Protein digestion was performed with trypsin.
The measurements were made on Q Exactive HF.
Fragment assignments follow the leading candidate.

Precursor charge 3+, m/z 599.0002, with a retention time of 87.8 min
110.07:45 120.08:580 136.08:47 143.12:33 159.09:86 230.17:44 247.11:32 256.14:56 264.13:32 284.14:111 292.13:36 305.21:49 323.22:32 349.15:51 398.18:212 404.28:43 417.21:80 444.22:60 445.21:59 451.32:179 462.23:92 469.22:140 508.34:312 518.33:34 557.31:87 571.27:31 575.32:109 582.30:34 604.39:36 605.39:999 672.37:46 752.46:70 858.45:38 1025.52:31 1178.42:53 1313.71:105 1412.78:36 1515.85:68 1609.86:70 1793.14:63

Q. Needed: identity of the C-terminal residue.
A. K, lysine.

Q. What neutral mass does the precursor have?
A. Evaluating 3 × (m/z − 1.00728) gives 1793.979 Da.

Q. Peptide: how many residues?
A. The peptide has 13 residues.

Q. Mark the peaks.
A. 120.08 is Imm-F; 136.08 is Imm-Y; 159.09 is Imm-W; 256.14 is int. PW-CO; 264.13 is a2; 284.14 is int. PW; 292.13 is b2; 305.21 is cleaved tag; 349.15 is b3; 398.18 is int. PWN; 444.22 is b4-H2O; 445.21 is b4-NH3; 451.32 is y1; 462.23 is b4; 469.22 is int. PWNA; 508.34 is y2; 557.31 is b5-H2O; 575.32 is b5; 605.39 is y3; 672.37 is b6; 752.46 is y4; 858.45 is b7; 1025.52 is b9-H2O

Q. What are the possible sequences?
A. QYGIIPWNAFPGK(+304.21) [99%]

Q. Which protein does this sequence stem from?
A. Neuronal membrane glycoprotein M6-b (Gpm6b, Q9JJK1), residues 191 to 203.

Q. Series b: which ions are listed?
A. b2, b3, b4, b5, b6 and b7.

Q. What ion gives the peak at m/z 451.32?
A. The peak at m/z 451.32 is y1: the last residue (K), charge 1+.

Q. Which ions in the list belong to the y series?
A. y1, y2, y3 and y4.